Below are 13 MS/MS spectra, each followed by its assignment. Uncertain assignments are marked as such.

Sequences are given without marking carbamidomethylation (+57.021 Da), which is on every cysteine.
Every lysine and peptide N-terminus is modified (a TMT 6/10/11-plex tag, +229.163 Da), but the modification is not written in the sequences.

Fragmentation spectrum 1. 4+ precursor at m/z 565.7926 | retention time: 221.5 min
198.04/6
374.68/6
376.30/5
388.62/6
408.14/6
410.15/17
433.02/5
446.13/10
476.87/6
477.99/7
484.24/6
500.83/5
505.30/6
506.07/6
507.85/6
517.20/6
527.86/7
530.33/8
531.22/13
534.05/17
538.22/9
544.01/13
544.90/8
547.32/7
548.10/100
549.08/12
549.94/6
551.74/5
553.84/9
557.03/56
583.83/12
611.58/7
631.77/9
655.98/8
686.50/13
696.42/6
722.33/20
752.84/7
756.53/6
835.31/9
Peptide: no confident match
Measured neutral mass: 2259.141 Da

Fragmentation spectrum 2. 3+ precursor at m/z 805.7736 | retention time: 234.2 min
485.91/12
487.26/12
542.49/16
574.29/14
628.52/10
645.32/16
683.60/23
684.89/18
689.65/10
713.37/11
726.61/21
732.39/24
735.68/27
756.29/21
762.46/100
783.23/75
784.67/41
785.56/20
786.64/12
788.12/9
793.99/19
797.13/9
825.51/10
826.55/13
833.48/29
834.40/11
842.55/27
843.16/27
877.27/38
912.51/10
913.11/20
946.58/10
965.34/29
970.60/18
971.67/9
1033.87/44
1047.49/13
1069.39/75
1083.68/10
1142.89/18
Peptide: EISQLGIIGDITLTSASHAM(+15.99)I, 99%
Modified residues: oxidation on M20
Calculated mass: 2414.2930 Da
Measured neutral mass: 2414.299 Da
Ion assignments:
485.91/12 "unassigned"
487.26/12 "y4"
542.49/16 "unassigned"
574.29/14 "y5"
628.52/10 "b10 2+"
645.32/16 "y6"
683.60/23 "unassigned"
684.89/18 "b11 2+"
689.65/10 "unassigned"
713.37/11 "unassigned"
726.61/21 "b12-H2O 2+"
732.39/24 "y7"
735.68/27 "b12 2+"
756.29/21 "unassigned"
762.46/100 "unassigned"
783.23/75 "b13-H2O 2+"
784.67/41 "unassigned"
785.56/20 "unassigned"
786.64/12 "unassigned"
788.12/9 "unassigned"
793.99/19 "unassigned"
797.13/9 "unassigned"
825.51/10 "unassigned"
826.55/13 "unassigned"
833.48/29 "y8"
834.40/11 "y8 iso1"
842.55/27 "b14 2+"
843.16/27 "unassigned"
877.27/38 "b15-H2O 2+"
912.51/10 "b16-H2O 2+"
913.11/20 "unassigned"
946.58/10 "y9"
965.34/29 "b17 2+"
970.60/18 "b7"
971.67/9 "b7 iso1"
1033.87/44 "b18 2+"
1047.49/13 "y10"
1069.39/75 "b19 2+"
1083.68/10 "b8"
1142.89/18 "b20 2+"

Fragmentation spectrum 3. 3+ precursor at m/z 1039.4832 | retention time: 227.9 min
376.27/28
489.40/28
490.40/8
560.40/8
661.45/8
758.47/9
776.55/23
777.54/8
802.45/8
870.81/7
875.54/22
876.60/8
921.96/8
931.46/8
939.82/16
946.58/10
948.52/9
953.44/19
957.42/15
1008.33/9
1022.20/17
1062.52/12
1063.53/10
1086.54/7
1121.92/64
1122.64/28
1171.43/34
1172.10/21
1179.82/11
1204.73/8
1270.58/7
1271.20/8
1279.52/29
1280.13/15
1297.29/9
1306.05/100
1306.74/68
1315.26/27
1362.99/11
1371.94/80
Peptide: unassigned
Measured neutral mass: 3115.428 Da

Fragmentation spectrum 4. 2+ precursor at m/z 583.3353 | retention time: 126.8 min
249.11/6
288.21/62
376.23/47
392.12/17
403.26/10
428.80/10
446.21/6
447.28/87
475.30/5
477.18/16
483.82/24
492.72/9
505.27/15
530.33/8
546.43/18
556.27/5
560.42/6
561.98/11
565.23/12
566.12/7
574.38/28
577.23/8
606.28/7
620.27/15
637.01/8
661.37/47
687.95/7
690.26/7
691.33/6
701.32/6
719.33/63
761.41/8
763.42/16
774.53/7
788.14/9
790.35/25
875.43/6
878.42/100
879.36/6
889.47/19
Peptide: unknown
Measured neutral mass: 1164.656 Da

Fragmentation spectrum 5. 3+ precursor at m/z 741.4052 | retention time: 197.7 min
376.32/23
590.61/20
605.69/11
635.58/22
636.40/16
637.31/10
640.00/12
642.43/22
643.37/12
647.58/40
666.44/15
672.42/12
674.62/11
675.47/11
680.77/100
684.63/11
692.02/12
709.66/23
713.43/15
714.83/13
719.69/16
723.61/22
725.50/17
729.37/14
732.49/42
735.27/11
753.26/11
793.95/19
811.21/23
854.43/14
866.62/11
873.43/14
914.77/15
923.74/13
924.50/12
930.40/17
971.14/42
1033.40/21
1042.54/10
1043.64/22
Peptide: TIEDLELHYQDFIK, 35%
Measured neutral mass: 2221.194 Da
Ion assignments:
376.32/23 "y1"
590.61/20 "unassigned"
605.69/11 "unassigned"
635.58/22 "unassigned"
636.40/16 "unassigned"
637.31/10 "unassigned"
640.00/12 "unassigned"
642.43/22 "unassigned"
643.37/12 "unassigned"
647.58/40 "unassigned"
666.44/15 "unassigned"
672.42/12 "b9 2+"
674.62/11 "unassigned"
675.47/11 "unassigned"
680.77/100 "unassigned"
684.63/11 "unassigned"
692.02/12 "unassigned"
709.66/23 "unassigned"
713.43/15 "unassigned"
714.83/13 "unassigned"
719.69/16 "unassigned"
723.61/22 "unassigned"
725.50/17 "unassigned"
729.37/14 "unassigned"
732.49/42 "unassigned"
735.27/11 "unassigned"
753.26/11 "unassigned"
793.95/19 "b11 2+"
811.21/23 "unassigned"
854.43/14 "unassigned"
866.62/11 "unassigned"
873.43/14 "unassigned"
914.77/15 "unassigned"
923.74/13 "unassigned"
924.50/12 "unassigned"
930.40/17 "b6"
971.14/42 "unassigned"
1033.40/21 "unassigned"
1042.54/10 "y6"
1043.64/22 "b7"

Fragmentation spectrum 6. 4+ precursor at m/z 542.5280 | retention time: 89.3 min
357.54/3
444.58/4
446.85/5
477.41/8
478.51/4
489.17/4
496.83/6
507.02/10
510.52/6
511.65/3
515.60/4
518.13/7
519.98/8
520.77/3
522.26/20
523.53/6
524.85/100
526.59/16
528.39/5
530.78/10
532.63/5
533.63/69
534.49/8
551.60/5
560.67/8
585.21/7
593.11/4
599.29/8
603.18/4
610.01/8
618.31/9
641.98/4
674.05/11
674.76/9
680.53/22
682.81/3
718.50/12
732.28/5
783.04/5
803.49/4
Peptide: no confident match
Measured neutral mass: 2166.083 Da

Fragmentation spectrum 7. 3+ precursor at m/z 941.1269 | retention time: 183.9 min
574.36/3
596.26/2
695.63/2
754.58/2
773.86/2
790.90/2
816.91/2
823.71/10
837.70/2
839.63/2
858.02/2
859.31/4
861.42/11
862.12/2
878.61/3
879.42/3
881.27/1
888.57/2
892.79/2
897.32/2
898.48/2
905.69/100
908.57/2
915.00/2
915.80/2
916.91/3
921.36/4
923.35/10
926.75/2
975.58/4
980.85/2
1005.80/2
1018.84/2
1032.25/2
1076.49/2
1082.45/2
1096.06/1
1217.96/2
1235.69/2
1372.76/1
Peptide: unidentified
Measured neutral mass: 2820.359 Da

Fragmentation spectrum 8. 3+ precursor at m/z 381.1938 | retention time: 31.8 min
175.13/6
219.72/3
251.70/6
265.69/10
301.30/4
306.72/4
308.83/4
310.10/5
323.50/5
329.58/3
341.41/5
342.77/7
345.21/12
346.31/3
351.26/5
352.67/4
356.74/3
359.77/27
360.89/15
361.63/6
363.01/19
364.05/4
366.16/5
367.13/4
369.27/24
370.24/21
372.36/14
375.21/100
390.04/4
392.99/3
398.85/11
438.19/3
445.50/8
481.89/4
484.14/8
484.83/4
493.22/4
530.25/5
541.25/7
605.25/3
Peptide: YHAGDGHR, 90%
Modified residues: only the fixed ones
Calculated mass: 1140.5627 Da
Protein's organism: Rattus norvegicus
Measured neutral mass: 1140.560 Da
Ion assignments:
175.13/6 "y1"
219.72/3 "unassigned"
251.70/6 "unassigned"
265.69/10 "b2 2+"
301.30/4 "unassigned"
306.72/4 "y6 2+"
308.83/4 "unassigned"
310.10/5 "unassigned"
323.50/5 "unassigned"
329.58/3 "unassigned"
341.41/5 "unassigned"
342.77/7 "unassigned"
345.21/12 "unassigned"
346.31/3 "unassigned"
351.26/5 "unassigned"
352.67/4 "unassigned"
356.74/3 "unassigned"
359.77/27 "unassigned"
360.89/15 "unassigned"
361.63/6 "unassigned"
363.01/19 "unassigned"
364.05/4 "unassigned"
366.16/5 "unassigned"
367.13/4 "unassigned"
369.27/24 "y3"
370.24/21 "unassigned"
372.36/14 "unassigned"
375.21/100 "unassigned"
390.04/4 "unassigned"
392.99/3 "unassigned"
398.85/11 "unassigned"
438.19/3 "unassigned"
445.50/8 "unassigned"
481.89/4 "unassigned"
484.14/8 "unassigned"
484.83/4 "unassigned"
493.22/4 "unassigned"
530.25/5 "b2"
541.25/7 "y5"
605.25/3 "unassigned"

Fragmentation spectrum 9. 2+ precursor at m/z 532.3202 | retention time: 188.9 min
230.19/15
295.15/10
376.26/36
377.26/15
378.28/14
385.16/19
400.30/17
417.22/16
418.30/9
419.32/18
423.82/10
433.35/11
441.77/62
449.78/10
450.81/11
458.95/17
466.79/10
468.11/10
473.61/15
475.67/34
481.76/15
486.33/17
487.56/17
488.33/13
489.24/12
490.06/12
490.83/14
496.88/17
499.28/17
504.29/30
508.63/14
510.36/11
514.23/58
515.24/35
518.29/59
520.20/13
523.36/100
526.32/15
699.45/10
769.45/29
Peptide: no reliable match
Measured neutral mass: 1062.626 Da

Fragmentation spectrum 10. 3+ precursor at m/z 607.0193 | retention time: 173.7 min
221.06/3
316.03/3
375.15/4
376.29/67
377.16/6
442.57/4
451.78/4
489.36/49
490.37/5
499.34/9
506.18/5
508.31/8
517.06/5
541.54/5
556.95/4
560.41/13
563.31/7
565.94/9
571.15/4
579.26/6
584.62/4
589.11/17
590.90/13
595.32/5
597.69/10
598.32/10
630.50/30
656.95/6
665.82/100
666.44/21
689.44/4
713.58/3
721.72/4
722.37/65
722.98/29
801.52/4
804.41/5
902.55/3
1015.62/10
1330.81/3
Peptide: QGPFRSLEDALK, 85%
Modified residues: only the fixed ones
Calculated mass: 1818.0405 Da
Protein's organism: Rattus norvegicus
Measured neutral mass: 1818.036 Da
Ion assignments:
221.06/3 "unassigned"
316.03/3 "unassigned"
375.15/4 "unassigned"
376.29/67 "y1"
377.16/6 "y1 iso1"
442.57/4 "unassigned"
451.78/4 "b6 2+"
489.36/49 "y2"
490.37/5 "y2 iso1"
499.34/9 "b7-H2O 2+"
506.18/5 "unassigned"
508.31/8 "b7 2+"
517.06/5 "unassigned"
541.54/5 "unassigned"
556.95/4 "unassigned"
560.41/13 "y3"
563.31/7 "unassigned"
565.94/9 "unassigned"
571.15/4 "unassigned"
579.26/6 "unassigned"
584.62/4 "unassigned"
589.11/17 "unassigned"
590.90/13 "unassigned"
595.32/5 "unassigned"
597.69/10 "unassigned"
598.32/10 "unassigned"
630.50/30 "b9 2+"
656.95/6 "b10-H2O 2+"
665.82/100 "b10 2+"
666.44/21 "unassigned"
689.44/4 "unassigned"
713.58/3 "b11-H2O 2+"
721.72/4 "unassigned"
722.37/65 "b11 2+"
722.98/29 "unassigned"
801.52/4 "unassigned"
804.41/5 "y5"
902.55/3 "b6"
1015.62/10 "b7"
1330.81/3 "b10"

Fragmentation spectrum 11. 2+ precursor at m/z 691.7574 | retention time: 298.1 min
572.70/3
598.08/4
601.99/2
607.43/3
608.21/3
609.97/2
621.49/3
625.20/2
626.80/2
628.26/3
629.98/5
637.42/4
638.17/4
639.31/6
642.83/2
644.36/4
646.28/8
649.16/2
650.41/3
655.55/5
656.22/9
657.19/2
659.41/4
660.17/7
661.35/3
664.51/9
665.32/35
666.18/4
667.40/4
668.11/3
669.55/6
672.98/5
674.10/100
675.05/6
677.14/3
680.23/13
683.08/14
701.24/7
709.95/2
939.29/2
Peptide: no reliable match
Measured neutral mass: 1381.500 Da

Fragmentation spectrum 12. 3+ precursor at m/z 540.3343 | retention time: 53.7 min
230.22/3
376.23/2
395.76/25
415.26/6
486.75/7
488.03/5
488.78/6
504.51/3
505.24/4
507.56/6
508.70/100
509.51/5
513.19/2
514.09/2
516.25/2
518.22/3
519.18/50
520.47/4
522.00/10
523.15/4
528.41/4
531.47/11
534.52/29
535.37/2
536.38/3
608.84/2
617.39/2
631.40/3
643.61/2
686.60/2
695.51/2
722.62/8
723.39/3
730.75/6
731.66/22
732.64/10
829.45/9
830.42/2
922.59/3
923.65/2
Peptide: RQEADGKK, 25%
Measured neutral mass: 1617.981 Da
Ion assignments:
230.22/3 "unassigned"
376.23/2 "y1"
395.76/25 "y3 2+"
415.26/6 "unassigned"
486.75/7 "unassigned"
488.03/5 "unassigned"
488.78/6 "y5 2+"
504.51/3 "unassigned"
505.24/4 "unassigned"
507.56/6 "unassigned"
508.70/100 "unassigned"
509.51/5 "unassigned"
513.19/2 "unassigned"
514.09/2 "unassigned"
516.25/2 "unassigned"
518.22/3 "unassigned"
519.18/50 "unassigned"
520.47/4 "unassigned"
522.00/10 "unassigned"
523.15/4 "unassigned"
528.41/4 "unassigned"
531.47/11 "unassigned"
534.52/29 "parent-H2O 3+"
535.37/2 "unassigned"
536.38/3 "unassigned"
608.84/2 "unassigned"
617.39/2 "unassigned"
631.40/3 "unassigned"
643.61/2 "unassigned"
686.60/2 "unassigned"
695.51/2 "unassigned"
722.62/8 "unassigned"
723.39/3 "unassigned"
730.75/6 "unassigned"
731.66/22 "unassigned"
732.64/10 "unassigned"
829.45/9 "b5"
830.42/2 "b5 iso1"
922.59/3 "unassigned"
923.65/2 "unassigned"

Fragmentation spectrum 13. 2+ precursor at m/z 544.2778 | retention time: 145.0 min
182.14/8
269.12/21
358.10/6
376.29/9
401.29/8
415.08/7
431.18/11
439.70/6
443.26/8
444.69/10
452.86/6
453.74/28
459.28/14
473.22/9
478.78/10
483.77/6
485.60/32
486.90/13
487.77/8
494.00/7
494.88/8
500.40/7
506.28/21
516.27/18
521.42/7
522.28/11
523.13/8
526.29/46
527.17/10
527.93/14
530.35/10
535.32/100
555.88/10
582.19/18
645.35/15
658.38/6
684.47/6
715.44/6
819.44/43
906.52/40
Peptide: no reliable match
Measured neutral mass: 1086.541 Da

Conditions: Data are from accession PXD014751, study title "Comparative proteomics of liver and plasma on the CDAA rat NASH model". Derived from Rattus norvegicus. Conditions of this sample: strain: Han Wistar (RjHan:WI); time: 12 weeks on diet; diet: CDAA and CSAA animals mixed in one TMT plex. Digestion of the proteins employed trypsin. Run on Orbitrap Fusion Lumos, fragmented with CID. Fragment m/z values are accurate only to about 0.5.